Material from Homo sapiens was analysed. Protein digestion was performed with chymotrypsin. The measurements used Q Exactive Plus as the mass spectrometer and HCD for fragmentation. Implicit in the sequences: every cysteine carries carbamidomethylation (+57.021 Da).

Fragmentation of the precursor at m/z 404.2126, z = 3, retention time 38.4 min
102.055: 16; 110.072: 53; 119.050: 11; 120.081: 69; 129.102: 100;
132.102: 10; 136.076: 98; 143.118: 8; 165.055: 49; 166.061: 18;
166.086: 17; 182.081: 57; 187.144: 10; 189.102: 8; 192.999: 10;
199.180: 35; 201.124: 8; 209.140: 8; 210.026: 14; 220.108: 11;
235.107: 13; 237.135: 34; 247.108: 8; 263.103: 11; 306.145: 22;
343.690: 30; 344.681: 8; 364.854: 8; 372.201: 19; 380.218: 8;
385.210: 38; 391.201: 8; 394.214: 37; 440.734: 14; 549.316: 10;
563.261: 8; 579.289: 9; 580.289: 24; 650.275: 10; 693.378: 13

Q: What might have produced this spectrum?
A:
1) VHQAIHTIEY, near certain, 99%

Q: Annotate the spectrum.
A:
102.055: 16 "immonium E"; 110.072: 53 "immonium H"; 119.050: 11 "?"; 120.081: 69 "?"; 129.102: 100 "?";
132.102: 10 "?"; 136.076: 98 "immonium Y"; 143.118: 8 "?"; 165.055: 49 "?"; 166.061: 18 "?";
166.086: 17 "?"; 182.081: 57 "y1"; 187.144: 10 "?"; 189.102: 8 "?"; 192.999: 10 "?";
199.180: 35 "?"; 201.124: 8 "?"; 209.140: 8 "a2"; 210.026: 14 "?"; 220.108: 11 "?";
235.107: 13 "?"; 237.135: 34 "b2"; 247.108: 8 "?"; 263.103: 11 "?"; 306.145: 22 "?";
343.690: 30 "b6²⁺"; 344.681: 8 "?"; 364.854: 8 "?"; 372.201: 19 "?"; 380.218: 8 "?";
385.210: 38 "b7-H2O²⁺"; 391.201: 8 "?"; 394.214: 37 "b7²⁺"; 440.734: 14 "?"; 549.316: 10 "b5";
563.261: 8 "?"; 579.289: 9 "?"; 580.289: 24 "?"; 650.275: 10 "?"; 693.378: 13 "?"